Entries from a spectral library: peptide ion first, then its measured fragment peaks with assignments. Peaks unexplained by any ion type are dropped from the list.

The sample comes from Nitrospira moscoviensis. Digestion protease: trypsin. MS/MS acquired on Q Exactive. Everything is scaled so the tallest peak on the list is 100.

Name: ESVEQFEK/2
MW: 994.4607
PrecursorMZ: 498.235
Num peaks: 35
72.081 100 immonium V
84.044 13 immonium E-18
84.081 8 immonium K-17
101.071 5 immonium Q
102.055 27 a1
120.080 7 immonium F
129.101 11 y1-18
130.086 12 y1-17
147.112 24 y1
159.112 11 int. SV-28
187.107 3 int. SV
189.086 8 a2
199.070 12 b2-18
201.122 4 int. VE-28
217.080 5 b2
229.116 7 int. VE
248.138 2 int. QF-28
249.122 3 int. FE-28
258.144 10 y2-18
276.131 1 int. QF
276.155 10 y2
277.116 6 int. FE
298.137 5 b3-18
357.173 3 int. VEQ
387.162 5 int. EQF-18
405.172 5 int. EQF
423.221 16 y3
427.180 2 b4-18
444.205 1 int. SVEQ
533.267 7 y4-18
534.254 11 y4-17
551.279 9 y4
662.310 13 y5-18
680.320 19 y5
779.390 5 y6
Match confidence: confident

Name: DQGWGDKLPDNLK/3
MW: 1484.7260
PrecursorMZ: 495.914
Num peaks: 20
129.102 100 y1-18
130.086 40 y1-17
147.112 67 y1
159.091 17 immonium W
226.082 9 b2-18
227.065 22 b2-17
244.089 21 b2
260.196 8 y2
293.663 8 y5^2
301.114 8 b3
327.128 22 int. PDN
374.237 15 y3
440.209 11 int. LPDN
500.276 12 y9^2
569.293 7 y5-17
586.316 71 y5
593.315 10 y10^2
621.822 9 y11^2
699.398 11 y6
999.537 7 y9
Match confidence: confident

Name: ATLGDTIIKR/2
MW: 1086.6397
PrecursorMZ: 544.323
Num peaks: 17
84.081 14 immonium K-17
86.097 100 immonium L/I
112.087 13 immonium R-17
145.096 16 a2
155.081 6 b2-18
173.091 16 b2
175.118 46 y1
268.164 17 b3-18
286.138 8 int. LGD
401.740 7 y7^2
416.293 9 y3
458.283 14 y8^2
529.380 7 y4
630.427 18 y5
745.449 9 y6
802.474 41 y7
915.554 16 y8
Match confidence: confident